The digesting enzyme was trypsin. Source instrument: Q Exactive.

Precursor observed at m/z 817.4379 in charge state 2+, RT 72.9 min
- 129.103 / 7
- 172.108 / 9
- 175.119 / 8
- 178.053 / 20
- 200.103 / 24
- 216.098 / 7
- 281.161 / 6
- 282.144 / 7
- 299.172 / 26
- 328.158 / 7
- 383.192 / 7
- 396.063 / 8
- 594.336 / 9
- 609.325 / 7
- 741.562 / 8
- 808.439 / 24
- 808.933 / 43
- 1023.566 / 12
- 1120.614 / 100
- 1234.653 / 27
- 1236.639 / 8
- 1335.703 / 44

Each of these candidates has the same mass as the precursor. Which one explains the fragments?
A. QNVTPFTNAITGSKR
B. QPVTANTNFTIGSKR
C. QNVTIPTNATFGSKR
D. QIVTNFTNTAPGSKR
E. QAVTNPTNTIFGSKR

E
b and y ions matched in the spectrum: 1 for A, 2 for B, 2 for C, 1 for D and 8 for E.

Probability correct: 0.99
Fragment ions:
172.108  a2
175.119  y1
200.103  b2
216.098  int TN
281.161  b3-H2O
282.144  b3-NH3
299.172  b3
383.192  b4-NH3
594.336  y5
808.439  prec-H2O 2+
808.933  prec-H2O 2+ isotope
1023.566  y9
1120.614  y10
1234.653  y11
1335.703  y12